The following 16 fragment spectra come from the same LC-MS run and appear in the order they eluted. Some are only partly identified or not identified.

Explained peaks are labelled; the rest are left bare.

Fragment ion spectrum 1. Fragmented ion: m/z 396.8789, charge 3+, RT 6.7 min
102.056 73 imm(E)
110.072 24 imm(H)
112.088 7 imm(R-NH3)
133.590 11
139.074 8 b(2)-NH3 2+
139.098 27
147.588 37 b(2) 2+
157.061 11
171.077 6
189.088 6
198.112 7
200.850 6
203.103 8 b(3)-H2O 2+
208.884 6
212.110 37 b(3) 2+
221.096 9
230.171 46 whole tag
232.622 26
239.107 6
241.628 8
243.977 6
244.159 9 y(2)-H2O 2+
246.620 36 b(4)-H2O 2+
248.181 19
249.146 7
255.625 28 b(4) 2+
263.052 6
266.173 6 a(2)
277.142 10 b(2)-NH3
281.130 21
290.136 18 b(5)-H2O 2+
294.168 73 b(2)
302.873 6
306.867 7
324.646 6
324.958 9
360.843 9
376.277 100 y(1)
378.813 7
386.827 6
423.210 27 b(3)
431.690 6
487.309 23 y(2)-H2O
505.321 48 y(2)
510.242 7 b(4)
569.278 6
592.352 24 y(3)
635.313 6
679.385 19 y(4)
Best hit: RHESSSEK[TMT6plex] [very high, 99%]
PTMs: a TMT 6/10/11-plex tag on K8
Molecular formula: C45[13C]4H82N15[15N]O18
Explained intensity: 72%
Backbone bonds with an ion: 6 of 7

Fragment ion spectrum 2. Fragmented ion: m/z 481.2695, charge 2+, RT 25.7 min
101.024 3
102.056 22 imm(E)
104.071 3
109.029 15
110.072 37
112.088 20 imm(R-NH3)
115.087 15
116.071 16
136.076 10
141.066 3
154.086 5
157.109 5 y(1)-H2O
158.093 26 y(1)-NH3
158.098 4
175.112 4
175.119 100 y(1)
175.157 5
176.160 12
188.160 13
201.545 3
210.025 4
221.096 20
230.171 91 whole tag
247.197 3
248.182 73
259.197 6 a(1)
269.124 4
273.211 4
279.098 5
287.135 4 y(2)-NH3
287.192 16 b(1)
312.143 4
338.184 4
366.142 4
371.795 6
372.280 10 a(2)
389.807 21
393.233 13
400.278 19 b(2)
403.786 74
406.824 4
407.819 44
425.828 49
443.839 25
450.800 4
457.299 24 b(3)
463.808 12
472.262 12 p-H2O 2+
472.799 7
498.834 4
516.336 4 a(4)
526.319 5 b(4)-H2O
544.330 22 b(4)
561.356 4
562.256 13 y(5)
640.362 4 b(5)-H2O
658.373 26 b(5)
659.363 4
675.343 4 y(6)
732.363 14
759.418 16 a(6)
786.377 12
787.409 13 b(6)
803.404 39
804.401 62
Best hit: [TMT6plex]-GLGSNER [very high, 99%]
PTMs: a TMT 6/10/11-plex tag on the N-terminus
Molecular formula: C36[13C]4H69N12[15N]O14
Explained intensity: 41%
Backbone bonds with an ion: 6 of 6

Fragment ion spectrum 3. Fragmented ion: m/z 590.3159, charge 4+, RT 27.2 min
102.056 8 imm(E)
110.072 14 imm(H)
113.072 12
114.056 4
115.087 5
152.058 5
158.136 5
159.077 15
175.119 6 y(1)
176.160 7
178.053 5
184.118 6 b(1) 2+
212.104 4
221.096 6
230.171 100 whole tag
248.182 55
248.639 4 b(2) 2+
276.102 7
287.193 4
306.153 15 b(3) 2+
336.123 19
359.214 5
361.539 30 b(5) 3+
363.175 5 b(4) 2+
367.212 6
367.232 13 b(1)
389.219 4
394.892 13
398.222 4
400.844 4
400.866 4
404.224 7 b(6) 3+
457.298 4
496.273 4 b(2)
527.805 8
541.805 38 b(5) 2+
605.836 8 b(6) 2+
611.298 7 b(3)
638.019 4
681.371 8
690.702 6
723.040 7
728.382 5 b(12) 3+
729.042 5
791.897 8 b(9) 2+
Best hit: [TMT6plex]-HEDNK[TMT6plex]QEENK[TMT6plex]ENR isolated at M+1 [moderate, 75%]; [TMT6plex]-HEDNK[TMT6plex]QEENK[TMT6plex]EN[Deamidated]R [very low, 15%]

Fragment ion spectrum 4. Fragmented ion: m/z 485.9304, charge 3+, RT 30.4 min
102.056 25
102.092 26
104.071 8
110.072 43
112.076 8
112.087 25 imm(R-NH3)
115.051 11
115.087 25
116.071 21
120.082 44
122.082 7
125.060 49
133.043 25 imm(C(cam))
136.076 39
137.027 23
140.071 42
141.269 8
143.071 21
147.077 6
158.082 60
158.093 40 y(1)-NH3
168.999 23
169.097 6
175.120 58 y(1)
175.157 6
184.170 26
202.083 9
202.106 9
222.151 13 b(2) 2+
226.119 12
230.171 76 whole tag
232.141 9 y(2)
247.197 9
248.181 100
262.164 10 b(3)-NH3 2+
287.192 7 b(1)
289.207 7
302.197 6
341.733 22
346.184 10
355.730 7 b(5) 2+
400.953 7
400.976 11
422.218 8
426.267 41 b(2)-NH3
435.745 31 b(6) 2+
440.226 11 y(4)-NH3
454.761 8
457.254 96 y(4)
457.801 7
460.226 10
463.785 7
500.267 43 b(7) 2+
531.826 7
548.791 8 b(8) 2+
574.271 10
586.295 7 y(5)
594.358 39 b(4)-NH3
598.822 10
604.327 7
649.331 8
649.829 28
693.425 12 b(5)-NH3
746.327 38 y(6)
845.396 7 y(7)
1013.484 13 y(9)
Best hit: [TMT6plex]-GRPAVC[Carbamidomethyl]Q[Deamidated]PQGR [very high, 99%]
PTMs: a TMT 6/10/11-plex tag on the N-terminus, carbamidomethylation on C6 and deamidation on Q7
Molecular formula: C57[13C]4H103N20[15N]O18S
Explained intensity: 42%
Backbone bonds with an ion: 9 of 10

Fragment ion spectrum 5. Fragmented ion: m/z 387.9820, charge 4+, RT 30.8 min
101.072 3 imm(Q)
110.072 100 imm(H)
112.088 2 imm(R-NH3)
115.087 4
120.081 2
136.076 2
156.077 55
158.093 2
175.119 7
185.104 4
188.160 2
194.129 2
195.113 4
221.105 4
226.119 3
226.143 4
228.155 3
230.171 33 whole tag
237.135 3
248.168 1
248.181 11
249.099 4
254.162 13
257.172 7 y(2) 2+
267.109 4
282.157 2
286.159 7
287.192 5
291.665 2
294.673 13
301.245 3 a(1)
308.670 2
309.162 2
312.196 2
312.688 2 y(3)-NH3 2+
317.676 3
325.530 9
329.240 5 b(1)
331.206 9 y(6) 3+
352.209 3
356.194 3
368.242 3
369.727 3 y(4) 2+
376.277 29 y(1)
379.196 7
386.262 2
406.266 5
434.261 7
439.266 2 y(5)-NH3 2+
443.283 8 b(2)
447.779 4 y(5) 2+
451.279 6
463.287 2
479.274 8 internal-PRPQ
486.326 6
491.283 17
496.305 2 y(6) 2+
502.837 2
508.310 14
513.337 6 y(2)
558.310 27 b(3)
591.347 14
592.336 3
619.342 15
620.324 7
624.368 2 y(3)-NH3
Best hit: [TMT6plex]-VNDPRPQHK[TMT6plex] [very high, 99%]
PTMs: a TMT 6/10/11-plex tag on the N-terminus and a TMT 6/10/11-plex tag on K9
Molecular formula: C62[13C]8H115N19[15N]2O18
Explained intensity: 46%
Backbone bonds with an ion: 7 of 8
Organism: Mus musculus

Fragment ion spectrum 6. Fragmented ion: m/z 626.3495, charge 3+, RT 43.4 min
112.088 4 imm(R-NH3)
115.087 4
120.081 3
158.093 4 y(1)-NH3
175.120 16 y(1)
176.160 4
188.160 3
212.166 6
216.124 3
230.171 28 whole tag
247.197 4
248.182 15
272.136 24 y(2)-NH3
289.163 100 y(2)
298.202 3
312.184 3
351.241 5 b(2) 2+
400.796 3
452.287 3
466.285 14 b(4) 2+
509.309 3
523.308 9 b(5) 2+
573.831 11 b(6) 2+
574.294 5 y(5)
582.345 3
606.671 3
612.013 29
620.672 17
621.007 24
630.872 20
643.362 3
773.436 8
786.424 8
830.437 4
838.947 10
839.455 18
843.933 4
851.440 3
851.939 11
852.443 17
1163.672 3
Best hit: [TMT6plex]-NK[TMT6plex]TENTRLGDNR isolated at M+1 [high, 85%]
PTMs: a TMT 6/10/11-plex tag on the N-terminus and a TMT 6/10/11-plex tag on K2
Molecular formula: C71[13C]8H136N24[15N]2O26
Explained intensity: 48%
Backbone bonds with an ion: 7 of 11

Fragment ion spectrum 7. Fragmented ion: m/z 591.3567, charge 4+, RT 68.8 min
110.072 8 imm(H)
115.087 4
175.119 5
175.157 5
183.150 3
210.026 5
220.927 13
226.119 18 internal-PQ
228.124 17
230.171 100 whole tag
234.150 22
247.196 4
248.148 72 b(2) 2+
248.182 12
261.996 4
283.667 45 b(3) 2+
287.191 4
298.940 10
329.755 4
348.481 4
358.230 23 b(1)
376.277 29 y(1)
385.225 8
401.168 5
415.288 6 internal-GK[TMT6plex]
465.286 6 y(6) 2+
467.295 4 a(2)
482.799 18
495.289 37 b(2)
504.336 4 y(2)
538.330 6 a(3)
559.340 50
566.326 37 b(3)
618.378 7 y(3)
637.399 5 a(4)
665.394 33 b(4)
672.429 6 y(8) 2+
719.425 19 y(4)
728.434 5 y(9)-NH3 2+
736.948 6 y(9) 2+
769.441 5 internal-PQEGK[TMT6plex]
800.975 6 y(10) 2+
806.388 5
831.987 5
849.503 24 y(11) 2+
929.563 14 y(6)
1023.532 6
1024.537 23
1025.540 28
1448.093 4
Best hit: [TMT6plex]-QHAVPQEGK[TMT6plex]PITNQK[TMT6plex] [very high, 99%]
PTMs: a TMT 6/10/11-plex tag on the N-terminus, a TMT 6/10/11-plex tag on K9 and a TMT 6/10/11-plex tag on K15
Molecular formula: C96[13C]12H179N26[15N]3O29
Explained intensity: 66%
Backbone bonds with an ion: 12 of 14

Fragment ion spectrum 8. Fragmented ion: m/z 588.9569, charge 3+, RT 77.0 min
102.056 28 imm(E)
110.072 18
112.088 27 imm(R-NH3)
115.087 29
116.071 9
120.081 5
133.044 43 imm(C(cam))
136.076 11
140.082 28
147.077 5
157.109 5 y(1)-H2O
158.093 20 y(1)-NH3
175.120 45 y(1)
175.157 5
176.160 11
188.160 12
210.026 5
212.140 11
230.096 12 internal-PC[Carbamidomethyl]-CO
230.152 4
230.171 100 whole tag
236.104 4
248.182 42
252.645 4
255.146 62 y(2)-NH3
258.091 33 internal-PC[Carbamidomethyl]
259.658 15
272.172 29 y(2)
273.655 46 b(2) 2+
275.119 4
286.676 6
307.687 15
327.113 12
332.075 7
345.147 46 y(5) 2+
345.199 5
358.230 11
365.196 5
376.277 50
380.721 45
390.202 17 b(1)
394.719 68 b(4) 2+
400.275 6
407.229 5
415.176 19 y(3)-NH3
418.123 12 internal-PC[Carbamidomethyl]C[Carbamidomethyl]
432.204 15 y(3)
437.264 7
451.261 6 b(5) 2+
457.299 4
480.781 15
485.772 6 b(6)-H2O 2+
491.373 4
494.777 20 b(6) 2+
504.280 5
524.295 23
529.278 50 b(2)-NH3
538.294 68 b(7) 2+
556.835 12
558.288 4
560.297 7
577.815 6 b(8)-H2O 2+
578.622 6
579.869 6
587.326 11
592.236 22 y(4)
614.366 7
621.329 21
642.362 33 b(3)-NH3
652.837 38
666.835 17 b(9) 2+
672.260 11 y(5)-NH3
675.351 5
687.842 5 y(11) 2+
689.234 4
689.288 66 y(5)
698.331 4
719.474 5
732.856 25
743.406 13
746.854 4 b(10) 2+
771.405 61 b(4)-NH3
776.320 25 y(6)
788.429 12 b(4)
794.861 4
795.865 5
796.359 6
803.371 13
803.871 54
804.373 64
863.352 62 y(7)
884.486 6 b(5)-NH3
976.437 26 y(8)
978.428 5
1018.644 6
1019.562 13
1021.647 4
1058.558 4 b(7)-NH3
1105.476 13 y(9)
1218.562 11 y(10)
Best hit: [TMT6plex]-C[Carbamidomethyl]RIEISSPC[Carbamidomethyl]C[Carbamidomethyl]PR isolated at M+1 [very high, 99%]
PTMs: a TMT 6/10/11-plex tag on the N-terminus, carbamidomethylation on C1, carbamidomethylation on C9 and carbamidomethylation on C10
Molecular formula: C68[13C]4H123N22[15N]O22S3
Explained intensity: 60%
Backbone bonds with an ion: 11 of 11

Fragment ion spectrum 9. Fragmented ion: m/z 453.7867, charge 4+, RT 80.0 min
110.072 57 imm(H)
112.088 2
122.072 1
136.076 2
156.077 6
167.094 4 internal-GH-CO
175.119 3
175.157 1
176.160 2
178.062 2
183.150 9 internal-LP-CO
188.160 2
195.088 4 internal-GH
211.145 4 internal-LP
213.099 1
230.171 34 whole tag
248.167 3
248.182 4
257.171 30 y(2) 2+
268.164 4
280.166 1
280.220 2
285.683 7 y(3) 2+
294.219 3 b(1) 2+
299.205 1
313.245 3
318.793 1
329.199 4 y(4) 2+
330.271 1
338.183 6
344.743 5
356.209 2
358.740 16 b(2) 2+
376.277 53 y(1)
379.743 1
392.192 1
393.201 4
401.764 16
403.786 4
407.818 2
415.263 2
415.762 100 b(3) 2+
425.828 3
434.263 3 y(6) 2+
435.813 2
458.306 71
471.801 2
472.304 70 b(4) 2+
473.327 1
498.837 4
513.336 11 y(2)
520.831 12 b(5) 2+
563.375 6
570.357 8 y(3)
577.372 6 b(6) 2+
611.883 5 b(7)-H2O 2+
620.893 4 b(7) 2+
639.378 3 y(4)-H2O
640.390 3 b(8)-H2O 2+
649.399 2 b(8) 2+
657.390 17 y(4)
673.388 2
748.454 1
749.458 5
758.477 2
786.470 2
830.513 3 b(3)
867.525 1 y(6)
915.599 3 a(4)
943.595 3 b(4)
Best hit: [TMT6plex]-K[TMT6plex]ENLPISGHK[TMT6plex] isolated at M+2 [very high, 99%]
PTMs: a TMT 6/10/11-plex tag on the N-terminus, a TMT 6/10/11-plex tag on K1 and a TMT 6/10/11-plex tag on K10
Molecular formula: C73[13C]12H143N18[15N]3O21
Explained intensity: 72%
Backbone bonds with an ion: 9 of 9

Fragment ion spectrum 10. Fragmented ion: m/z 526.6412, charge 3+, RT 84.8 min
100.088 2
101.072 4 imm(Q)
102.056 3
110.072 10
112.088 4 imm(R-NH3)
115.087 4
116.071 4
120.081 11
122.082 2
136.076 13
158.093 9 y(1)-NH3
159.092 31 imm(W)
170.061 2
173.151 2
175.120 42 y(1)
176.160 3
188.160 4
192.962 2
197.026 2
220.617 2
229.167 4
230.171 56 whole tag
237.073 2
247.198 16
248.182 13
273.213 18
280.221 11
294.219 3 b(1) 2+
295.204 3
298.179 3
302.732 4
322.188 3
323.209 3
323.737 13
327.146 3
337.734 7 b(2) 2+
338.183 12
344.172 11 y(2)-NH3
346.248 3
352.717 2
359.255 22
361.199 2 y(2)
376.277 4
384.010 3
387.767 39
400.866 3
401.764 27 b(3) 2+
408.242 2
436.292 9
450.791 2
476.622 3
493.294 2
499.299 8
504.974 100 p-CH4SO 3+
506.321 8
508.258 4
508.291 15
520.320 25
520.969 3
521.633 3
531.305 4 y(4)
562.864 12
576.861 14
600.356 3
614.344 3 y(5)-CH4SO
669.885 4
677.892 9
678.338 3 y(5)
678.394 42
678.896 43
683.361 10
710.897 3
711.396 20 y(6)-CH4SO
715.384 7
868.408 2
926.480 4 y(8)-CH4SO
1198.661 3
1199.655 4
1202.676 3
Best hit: [TMT6plex]-K[TMT6plex]SQPM[Oxidation]GLWR isolated at M+1 [very high, 99%]
PTMs: a TMT 6/10/11-plex tag on the N-terminus, a TMT 6/10/11-plex tag on K1 and oxidation on M5
Molecular formula: C65[13C]8H119N17[15N]2O17S
Explained intensity: 40%
Backbone bonds with an ion: 7 of 8

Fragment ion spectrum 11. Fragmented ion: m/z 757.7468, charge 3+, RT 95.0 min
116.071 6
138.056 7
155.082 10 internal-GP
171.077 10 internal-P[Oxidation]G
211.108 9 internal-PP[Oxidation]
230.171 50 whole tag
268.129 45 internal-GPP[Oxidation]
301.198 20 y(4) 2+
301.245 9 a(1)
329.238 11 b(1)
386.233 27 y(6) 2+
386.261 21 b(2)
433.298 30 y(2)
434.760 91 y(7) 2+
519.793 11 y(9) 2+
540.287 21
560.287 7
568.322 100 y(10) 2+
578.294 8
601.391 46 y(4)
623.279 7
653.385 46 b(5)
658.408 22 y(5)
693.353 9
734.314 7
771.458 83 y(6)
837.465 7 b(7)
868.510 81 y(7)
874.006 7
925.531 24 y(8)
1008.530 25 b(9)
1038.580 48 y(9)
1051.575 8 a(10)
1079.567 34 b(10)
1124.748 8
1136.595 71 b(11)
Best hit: [TMT6plex]-VGPP[Oxidation]GPSGNAGPP[Oxidation]GPP[Oxidation]GPAGK[TMT6plex] [moderate, 70%]

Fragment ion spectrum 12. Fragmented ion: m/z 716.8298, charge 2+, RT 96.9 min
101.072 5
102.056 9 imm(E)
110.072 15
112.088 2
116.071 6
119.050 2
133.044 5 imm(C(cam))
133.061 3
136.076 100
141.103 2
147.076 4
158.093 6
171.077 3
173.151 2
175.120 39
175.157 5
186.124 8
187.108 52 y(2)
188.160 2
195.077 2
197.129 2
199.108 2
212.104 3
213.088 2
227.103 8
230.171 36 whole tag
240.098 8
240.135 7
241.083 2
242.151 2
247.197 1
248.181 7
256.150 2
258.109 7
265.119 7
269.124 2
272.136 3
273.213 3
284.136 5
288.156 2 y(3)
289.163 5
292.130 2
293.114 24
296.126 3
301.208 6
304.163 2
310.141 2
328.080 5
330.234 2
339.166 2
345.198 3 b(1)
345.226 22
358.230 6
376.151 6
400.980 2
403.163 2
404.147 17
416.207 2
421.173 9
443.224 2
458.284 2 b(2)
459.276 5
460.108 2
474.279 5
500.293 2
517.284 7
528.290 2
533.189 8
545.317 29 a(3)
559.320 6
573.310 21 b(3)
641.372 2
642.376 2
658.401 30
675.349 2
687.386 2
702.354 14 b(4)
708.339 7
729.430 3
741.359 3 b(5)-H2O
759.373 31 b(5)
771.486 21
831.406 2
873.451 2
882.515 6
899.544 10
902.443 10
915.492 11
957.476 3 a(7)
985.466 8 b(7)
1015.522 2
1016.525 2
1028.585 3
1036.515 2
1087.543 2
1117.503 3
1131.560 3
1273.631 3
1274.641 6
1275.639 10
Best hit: [TMT6plex]-DLDEGPEC[Carbamidomethyl]TPA [very high, 99%]
PTMs: a TMT 6/10/11-plex tag on the N-terminus and carbamidomethylation on C8
Molecular formula: C56[13C]4H94N13[15N]O24S
Explained intensity: 27%
Backbone bonds with an ion: 8 of 10

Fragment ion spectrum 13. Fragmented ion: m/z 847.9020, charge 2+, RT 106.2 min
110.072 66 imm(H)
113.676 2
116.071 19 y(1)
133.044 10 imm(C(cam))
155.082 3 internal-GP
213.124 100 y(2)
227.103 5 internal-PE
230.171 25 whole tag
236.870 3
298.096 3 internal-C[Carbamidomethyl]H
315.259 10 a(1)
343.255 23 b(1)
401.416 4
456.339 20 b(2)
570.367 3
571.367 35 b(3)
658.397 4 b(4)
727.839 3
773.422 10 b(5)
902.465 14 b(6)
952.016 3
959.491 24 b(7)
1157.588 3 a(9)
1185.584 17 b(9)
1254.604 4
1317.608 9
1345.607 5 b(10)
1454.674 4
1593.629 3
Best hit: [TMT6plex]-IIDSDEGPEC[Carbamidomethyl]HPP [very high, 99%]
PTMs: a TMT 6/10/11-plex tag on the N-terminus and carbamidomethylation on C10
Molecular formula: C69[13C]4H112N17[15N]O26S
Explained intensity: 91%
Backbone bonds with an ion: 11 of 12

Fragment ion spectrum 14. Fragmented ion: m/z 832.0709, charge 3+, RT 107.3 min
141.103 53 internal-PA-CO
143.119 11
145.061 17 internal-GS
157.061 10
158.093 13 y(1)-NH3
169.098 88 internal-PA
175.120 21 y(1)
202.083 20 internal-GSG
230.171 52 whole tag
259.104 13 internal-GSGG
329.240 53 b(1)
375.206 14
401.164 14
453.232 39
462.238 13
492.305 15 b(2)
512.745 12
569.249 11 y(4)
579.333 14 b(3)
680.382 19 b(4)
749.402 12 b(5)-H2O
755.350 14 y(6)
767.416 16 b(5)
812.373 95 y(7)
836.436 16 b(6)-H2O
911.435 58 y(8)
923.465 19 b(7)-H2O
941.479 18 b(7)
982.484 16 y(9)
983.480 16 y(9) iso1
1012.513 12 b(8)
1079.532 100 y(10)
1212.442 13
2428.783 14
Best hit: [TMT6plex]-VYSTSSSAGSGGGSPAVGSVC[Carbamidomethyl]YAR isolated at M+1 [very high, 99%]
PTMs: a TMT 6/10/11-plex tag on the N-terminus and carbamidomethylation on C21
Molecular formula: C101[13C]4H166N29[15N]O38S
Explained intensity: 85%
Backbone bonds with an ion: 14 of 23

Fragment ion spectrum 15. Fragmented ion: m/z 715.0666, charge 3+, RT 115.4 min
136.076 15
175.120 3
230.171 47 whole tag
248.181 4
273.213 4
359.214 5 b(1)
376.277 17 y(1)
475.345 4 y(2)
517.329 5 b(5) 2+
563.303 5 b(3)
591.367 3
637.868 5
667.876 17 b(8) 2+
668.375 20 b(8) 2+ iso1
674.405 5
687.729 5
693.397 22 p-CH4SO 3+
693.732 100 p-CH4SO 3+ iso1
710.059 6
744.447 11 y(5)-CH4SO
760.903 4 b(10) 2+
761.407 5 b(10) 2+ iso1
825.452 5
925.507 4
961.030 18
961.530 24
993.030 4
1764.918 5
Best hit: [TMT6plex]-EGFLK[TMT6plex]GEDGEM[Oxidation]VK[TMT6plex] isolated at M+1 [very high, 99%]
PTMs: a TMT 6/10/11-plex tag on the N-terminus, a TMT 6/10/11-plex tag on K5, oxidation on M11 and a TMT 6/10/11-plex tag on K13
Molecular formula: C86[13C]12H159N18[15N]3O29S
Explained intensity: 71%
Backbone bonds with an ion: 7 of 12

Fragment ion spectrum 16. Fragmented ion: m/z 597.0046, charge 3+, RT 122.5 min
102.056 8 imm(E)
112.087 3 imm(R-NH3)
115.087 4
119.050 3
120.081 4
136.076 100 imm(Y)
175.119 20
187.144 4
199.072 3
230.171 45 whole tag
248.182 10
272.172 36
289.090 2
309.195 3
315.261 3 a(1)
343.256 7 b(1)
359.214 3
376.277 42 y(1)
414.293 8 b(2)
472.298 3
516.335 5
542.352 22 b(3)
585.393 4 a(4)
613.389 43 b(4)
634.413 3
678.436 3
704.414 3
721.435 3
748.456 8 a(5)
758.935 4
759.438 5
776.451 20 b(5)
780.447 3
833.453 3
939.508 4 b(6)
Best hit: [TMT6plex]-LAQAYYESTRK[TMT6plex] isolated at M+1 [high, 90%]
PTMs: a TMT 6/10/11-plex tag on the N-terminus and a TMT 6/10/11-plex tag on K11
Molecular formula: C75[13C]8H132N18[15N]2O23
Explained intensity: 71%
Backbone bonds with an ion: 7 of 10

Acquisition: enzyme=trypsin. Instrument | Q Exactive HF.